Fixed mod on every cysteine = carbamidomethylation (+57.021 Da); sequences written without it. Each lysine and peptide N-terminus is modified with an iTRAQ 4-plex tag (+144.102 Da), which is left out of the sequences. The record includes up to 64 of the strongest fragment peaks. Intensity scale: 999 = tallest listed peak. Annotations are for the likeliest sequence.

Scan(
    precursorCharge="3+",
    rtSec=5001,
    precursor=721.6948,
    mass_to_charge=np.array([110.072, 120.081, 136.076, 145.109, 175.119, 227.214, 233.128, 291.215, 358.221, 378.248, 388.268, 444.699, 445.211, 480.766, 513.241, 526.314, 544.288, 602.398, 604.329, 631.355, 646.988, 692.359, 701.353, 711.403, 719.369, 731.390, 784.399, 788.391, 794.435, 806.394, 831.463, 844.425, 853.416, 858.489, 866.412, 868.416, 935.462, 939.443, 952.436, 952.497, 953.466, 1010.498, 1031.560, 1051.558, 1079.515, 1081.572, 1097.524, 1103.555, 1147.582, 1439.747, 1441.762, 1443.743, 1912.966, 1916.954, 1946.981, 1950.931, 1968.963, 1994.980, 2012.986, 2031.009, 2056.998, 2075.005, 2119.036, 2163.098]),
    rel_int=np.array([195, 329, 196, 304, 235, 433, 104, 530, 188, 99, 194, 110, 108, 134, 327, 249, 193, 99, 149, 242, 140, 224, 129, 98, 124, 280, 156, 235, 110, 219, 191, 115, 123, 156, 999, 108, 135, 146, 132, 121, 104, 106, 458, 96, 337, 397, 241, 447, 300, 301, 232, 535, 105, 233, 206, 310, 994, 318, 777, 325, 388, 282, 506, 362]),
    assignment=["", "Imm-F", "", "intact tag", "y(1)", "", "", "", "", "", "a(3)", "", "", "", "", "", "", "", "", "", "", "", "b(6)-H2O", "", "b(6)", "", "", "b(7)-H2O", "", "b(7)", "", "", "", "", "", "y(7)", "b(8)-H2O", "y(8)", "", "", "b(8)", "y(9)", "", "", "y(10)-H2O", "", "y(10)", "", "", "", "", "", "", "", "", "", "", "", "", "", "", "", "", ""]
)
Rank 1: ASLSTDSFISAASFQETTR (90%)
Modified residues: only the fixed ones
Mass error: +0.6 ppm
Matched intensity: 18%
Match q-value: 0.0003
Protein match: DNA-directed RNA polymerase subunit beta' (rpoC, Q5F5R6)
Protein's organism: Neisseria gonorrhoeae
Precursor neutral mass: 2162.063 Da

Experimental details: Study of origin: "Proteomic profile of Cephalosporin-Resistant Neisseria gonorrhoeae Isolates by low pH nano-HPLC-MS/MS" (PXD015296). Organism of origin: Neisseria gonorrhoeae. Recorded for this sample: material: cells; medium: GC agar; time: 20 h growth; extract: whole-cell lysate, tryptic peptides; itraq channels: reference strain ATCC 49226 (114) and three cephalosporin-resistant clinical isolates (115, 116, 117). Protease for the digest: trypsin. Recorded on Q Exactive.